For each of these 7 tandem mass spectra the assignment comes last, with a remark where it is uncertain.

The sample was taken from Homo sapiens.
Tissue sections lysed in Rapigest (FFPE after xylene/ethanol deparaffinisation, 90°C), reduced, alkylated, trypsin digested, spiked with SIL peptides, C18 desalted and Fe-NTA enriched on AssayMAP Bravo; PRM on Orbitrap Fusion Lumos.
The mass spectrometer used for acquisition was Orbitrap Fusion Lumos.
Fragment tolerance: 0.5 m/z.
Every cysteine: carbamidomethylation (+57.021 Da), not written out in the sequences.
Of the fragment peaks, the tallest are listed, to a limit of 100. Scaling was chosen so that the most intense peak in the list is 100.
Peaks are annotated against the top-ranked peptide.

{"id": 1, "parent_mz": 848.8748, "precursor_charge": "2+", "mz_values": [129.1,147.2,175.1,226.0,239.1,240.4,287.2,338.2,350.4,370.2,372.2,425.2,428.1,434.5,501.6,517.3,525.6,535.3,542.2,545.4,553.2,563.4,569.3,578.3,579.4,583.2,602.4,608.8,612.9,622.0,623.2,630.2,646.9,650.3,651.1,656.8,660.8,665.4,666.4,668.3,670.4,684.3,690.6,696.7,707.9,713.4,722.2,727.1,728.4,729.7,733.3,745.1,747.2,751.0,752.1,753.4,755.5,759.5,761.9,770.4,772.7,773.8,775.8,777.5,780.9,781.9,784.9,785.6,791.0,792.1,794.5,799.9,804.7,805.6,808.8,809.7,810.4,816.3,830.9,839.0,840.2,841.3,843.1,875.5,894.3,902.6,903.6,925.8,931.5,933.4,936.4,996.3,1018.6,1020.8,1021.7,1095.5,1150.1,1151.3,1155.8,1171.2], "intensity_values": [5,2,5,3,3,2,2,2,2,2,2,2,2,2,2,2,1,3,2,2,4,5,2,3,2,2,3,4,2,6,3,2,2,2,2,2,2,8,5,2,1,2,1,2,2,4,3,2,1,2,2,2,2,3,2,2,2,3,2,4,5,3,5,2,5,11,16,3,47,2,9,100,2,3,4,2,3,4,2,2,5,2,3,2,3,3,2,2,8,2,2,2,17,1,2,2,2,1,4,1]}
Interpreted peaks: [(175.1, "y1"), (338.2, "y2"), (622.0, "y10²⁺"), (665.4, "y11²⁺"), (794.5, "y6"), (799.9, "parent-H3PO4²⁺"), (805.6, "b8-H3PO4"), (931.5, "y7"), (1018.6, "y8")]
Ranking:
#1 S[Phospho]SLSSHSHQSQIYR	0.70
#2 SS[Phospho]LSSHSHQSQIYR	0.25
Localization is not certain.
Organism: Homo sapiens

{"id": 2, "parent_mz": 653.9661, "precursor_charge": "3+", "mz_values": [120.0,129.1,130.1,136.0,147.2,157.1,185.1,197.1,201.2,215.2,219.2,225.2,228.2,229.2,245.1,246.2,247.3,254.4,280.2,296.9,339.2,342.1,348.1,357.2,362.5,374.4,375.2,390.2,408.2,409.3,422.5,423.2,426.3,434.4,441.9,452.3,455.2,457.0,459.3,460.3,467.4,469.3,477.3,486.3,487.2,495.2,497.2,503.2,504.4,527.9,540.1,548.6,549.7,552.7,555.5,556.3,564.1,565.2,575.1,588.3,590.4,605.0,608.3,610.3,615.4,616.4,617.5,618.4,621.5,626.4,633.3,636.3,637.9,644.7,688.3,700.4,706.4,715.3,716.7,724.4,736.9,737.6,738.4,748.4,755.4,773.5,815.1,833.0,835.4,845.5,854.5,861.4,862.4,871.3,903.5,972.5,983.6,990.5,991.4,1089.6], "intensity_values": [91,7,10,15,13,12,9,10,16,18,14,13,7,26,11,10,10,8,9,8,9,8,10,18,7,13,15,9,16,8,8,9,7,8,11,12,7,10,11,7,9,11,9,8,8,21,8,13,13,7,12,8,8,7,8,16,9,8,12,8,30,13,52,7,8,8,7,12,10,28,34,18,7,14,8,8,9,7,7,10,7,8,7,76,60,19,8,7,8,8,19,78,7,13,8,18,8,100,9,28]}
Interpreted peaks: [(120.0, "imm(F)"), (129.1, "y1-H2O"), (130.1, "y1-NH3"), (147.2, "y1"), (157.1, "b2-H3PO4"), (228.2, "y2-H2O"), (229.2, "y2-NH3"), (246.2, "y2"), (357.2, "y3-H2O"), (375.2, "y3"), (423.2, "b4"), (426.3, "b5-H3PO4"), (486.3, "y4-H2O"), (615.4, "b12-H3PO4²⁺"), (621.5, "parent-H3PO4³⁺"), (626.4, "b7-H3PO4"), (633.3, "y5"), (724.4, "b7"), (748.4, "y6"), (861.4, "y7"), (862.4, "y7 isotope"), (871.3, "b8"), (990.5, "y8"), (991.4, "y8 isotope"), (1089.6, "y9")]
Ranking:
#1 SS[Phospho]PATSLFVELDEEEVK	0.70
#2 S[Phospho]SPATSLFVELDEEEVK	0.15
#3 SSPATS[Phospho]LFVELDEEEVK	0.05
Localization is not certain.
Organism: Homo sapiens

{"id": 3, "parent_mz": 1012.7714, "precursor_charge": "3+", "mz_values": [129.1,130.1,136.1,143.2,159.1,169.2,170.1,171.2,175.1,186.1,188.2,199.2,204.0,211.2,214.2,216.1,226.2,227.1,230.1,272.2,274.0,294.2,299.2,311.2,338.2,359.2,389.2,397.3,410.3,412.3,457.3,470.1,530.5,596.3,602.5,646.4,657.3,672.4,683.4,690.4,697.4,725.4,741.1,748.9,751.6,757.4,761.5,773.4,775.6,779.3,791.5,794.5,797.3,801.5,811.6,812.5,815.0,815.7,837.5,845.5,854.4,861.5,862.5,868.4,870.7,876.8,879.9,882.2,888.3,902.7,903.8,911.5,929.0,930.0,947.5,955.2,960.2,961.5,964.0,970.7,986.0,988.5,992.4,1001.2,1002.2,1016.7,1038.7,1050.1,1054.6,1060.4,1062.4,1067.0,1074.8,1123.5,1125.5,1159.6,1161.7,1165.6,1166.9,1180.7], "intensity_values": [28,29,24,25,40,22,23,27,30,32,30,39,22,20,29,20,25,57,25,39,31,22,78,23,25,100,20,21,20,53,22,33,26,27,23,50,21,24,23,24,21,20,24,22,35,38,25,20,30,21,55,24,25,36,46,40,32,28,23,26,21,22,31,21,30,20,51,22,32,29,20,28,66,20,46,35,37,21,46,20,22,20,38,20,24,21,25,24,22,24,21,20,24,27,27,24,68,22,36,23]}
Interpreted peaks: [(136.1, "imm(Y)"), (143.2, "a2"), (171.2, "b2"), (175.1, "y1"), (272.2, "y2"), (299.2, "b3"), (359.2, "y3"), (412.3, "b4"), (646.4, "y6"), (672.4, "b6-H2O"), (690.4, "b6"), (773.4, "b7-H2O"), (791.5, "b7"), (862.5, "y8"), (929.0, "y17²⁺"), (1123.5, "y20²⁺"), (1180.7, "b10")]
Ranking:
#1 GIQLYDTPYEPEGQSVDS[Phospho]DSESTVSPR	0.85
#2 GIQLYDTPYEPEGQSVDSDS[Phospho]ESTVSPR	0.05
#3 GIQLYDTPYEPEGQS[Phospho]VDSDSESTVSPR	0.05
Localization is not certain.
Intensity explained: 23%
Organism: Homo sapiens
Order not fixed by the main ion series: G1-I2, Y5-D6, P8-E10, P11-D19, S20-E21, S22-V24

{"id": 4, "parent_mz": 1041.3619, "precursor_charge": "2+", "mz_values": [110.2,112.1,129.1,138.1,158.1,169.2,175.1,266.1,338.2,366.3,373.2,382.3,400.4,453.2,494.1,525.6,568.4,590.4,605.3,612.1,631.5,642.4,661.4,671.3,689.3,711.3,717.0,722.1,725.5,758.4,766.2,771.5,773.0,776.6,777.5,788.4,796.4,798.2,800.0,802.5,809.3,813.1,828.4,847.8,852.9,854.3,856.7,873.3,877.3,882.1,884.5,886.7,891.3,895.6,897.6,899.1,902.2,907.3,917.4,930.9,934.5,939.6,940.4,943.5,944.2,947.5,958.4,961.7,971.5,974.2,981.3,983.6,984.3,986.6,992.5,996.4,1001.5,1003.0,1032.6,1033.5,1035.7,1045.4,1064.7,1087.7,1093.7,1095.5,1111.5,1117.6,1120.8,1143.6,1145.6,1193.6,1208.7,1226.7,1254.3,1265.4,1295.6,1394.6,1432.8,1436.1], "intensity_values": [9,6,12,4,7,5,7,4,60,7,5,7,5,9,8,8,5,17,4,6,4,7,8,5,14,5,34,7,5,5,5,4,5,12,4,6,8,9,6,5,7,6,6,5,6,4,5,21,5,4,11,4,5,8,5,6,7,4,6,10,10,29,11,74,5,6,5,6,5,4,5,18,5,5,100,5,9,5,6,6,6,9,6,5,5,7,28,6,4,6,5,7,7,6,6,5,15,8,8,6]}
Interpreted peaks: [(110.2, "imm(H)"), (158.1, "y1-NH3"), (175.1, "y1"), (338.2, "y2"), (453.2, "y3"), (590.4, "y4"), (661.4, "a6"), (671.3, "b6-H2O"), (689.3, "b6"), (717.0, "y12-H3PO4²⁺"), (776.6, "y6"), (777.5, "y6 isotope"), (828.4, "a7"), (873.3, "b8-H3PO4"), (884.5, "y15-H3PO4²⁺"), (939.6, "y7"), (940.4, "y7 isotope"), (971.5, "b8"), (992.5, "parent-H3PO4²⁺"), (1045.4, "b10-H3PO4"), (1093.7, "y9-H2O"), (1111.5, "y9"), (1226.7, "y10"), (1265.4, "b12-H3PO4"), (1295.6, "y11-H3PO4"), (1394.6, "b13-H3PO4"), (1432.8, "y12-H3PO4")]
Ranking:
#1 SEDGYHS[Phospho]DGDYGEHDYR	0.98
Intensity explained: 47%
Organism: Homo sapiens
Order not fixed by the main ion series: S1-H6, G9-D10, G12-E13

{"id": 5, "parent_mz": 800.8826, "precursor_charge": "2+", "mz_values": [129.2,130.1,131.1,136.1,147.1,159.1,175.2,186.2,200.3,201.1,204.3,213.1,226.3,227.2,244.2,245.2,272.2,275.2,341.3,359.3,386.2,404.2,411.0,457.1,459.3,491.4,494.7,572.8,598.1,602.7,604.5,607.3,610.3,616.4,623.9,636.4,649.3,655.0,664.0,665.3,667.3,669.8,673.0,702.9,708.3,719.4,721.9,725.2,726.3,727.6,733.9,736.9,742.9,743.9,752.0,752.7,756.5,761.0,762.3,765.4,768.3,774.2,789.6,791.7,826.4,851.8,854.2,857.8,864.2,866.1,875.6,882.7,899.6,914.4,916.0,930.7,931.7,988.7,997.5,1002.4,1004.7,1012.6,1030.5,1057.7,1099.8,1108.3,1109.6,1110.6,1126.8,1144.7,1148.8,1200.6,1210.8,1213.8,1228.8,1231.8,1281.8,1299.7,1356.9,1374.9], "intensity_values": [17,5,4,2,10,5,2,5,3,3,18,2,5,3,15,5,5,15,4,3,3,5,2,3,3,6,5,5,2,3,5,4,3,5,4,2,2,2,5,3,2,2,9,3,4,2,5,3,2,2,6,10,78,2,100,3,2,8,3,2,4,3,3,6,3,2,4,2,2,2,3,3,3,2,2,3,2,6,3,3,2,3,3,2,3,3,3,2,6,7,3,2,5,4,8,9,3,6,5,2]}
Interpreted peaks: [(129.2, "y1-H2O"), (147.1, "y1"), (159.1, "b2"), (186.2, "y2-H2O"), (204.3, "y2"), (244.2, "a3"), (272.2, "b3"), (275.2, "y3"), (341.3, "b4-H2O"), (359.3, "b4"), (386.2, "y4-H2O"), (404.2, "y4"), (491.4, "y5"), (604.5, "y6"), (673.0, "y13-H3PO4²⁺"), (719.4, "y7"), (752.0, "parent-H3PO4²⁺"), (875.6, "y8"), (899.6, "b9-H3PO4"), (988.7, "y9"), (997.5, "b9"), (1012.6, "b10-H3PO4"), (1057.7, "y10-H3PO4"), (1099.8, "b11-H3PO4"), (1144.7, "y11-H3PO4"), (1228.8, "b12-H3PO4"), (1231.8, "y12-H3PO4"), (1299.7, "b13-H3PO4"), (1356.9, "b14-H3PO4")]
Ranking:
#1 SALSSS[Phospho]LRDLSEAGK	0.70
#2 SALSS[Phospho]SLRDLSEAGK	0.30
Localization is not certain.
Organism: Homo sapiens

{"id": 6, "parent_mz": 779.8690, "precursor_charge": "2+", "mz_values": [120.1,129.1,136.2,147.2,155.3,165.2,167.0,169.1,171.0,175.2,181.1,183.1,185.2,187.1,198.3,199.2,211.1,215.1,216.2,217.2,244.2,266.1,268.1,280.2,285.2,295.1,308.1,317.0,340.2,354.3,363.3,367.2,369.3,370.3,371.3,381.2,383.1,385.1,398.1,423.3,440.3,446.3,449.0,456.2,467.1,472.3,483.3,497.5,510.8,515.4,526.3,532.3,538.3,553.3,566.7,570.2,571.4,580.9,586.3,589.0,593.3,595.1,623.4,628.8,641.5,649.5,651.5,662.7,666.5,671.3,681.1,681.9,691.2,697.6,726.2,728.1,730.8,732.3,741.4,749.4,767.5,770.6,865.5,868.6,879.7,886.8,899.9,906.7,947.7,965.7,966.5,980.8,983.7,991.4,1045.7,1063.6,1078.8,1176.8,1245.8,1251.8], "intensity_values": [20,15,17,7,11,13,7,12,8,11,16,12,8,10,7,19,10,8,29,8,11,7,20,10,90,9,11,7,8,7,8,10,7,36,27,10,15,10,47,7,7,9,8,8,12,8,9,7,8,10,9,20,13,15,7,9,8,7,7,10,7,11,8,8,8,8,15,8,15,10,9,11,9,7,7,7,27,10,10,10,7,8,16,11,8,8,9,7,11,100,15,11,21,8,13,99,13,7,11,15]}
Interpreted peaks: [(175.2, "y1"), (198.3, "b2-H2O"), (199.2, "b2-NH3"), (216.2, "b2"), (285.2, "b3-H3PO4"), (354.3, "y3-NH3"), (383.1, "b3"), (398.1, "b4-H3PO4"), (440.3, "y4-H3PO4"), (532.3, "y9²⁺"), (538.3, "y4"), (553.3, "y5-H3PO4"), (589.0, "y10²⁺"), (593.3, "b5"), (623.4, "y11-H3PO4²⁺"), (651.5, "y5"), (666.5, "y6-H3PO4"), (697.6, "b7-H3PO4"), (730.8, "parent-H3PO4²⁺"), (865.5, "y7"), (868.6, "y8-H3PO4"), (965.7, "y9-H3PO4"), (1063.6, "y9"), (1078.8, "y10-H3PO4"), (1176.8, "y10"), (1245.8, "y11-H3PO4")]
Ranking:
#1 SQS[Phospho]LPTTLLS[Phospho]PVR	0.90
#2 S[Phospho]QSLPTTLLS[Phospho]PVR	0.10
Localization is not certain.
Intensity explained: 45%
Organism: Homo sapiens
Order not fixed by the main ion series: S1-Q2, T7-L8, S10-V12

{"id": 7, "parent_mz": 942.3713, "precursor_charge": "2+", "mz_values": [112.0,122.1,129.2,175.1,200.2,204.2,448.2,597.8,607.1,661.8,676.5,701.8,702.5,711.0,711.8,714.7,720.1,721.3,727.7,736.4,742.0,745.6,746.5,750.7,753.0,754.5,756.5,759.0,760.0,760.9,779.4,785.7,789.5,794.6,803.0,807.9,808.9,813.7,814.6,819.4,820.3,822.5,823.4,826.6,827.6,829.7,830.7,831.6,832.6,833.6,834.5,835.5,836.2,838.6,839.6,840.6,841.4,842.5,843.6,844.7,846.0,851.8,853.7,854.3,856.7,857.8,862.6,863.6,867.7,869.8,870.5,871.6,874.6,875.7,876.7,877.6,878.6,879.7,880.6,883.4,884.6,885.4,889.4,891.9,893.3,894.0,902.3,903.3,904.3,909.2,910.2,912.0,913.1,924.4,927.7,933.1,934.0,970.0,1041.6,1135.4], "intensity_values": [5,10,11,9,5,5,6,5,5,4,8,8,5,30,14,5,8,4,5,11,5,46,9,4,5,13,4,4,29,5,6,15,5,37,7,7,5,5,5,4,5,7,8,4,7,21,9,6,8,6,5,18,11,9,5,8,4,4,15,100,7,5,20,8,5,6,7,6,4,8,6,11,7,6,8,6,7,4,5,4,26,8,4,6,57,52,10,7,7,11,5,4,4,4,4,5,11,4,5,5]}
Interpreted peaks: [(175.1, "y1"), (448.2, "y4"), (745.6, "y7"), (746.5, "y7 isotope"), (754.5, "y14-H3PO4²⁺"), (760.0, "y13²⁺"), (794.6, "y14-H2O²⁺"), (874.6, "b8-H3PO4"), (893.3, "parent-H3PO4²⁺"), (1041.6, "b9-H3PO4")]
Ranking:
#1 T[Phospho]PSPESHRS[Phospho]PAEGSER	0.65
#2 TPS[Phospho]PESHRS[Phospho]PAEGSER	0.25
Localization is not certain.
Organism: Homo sapiens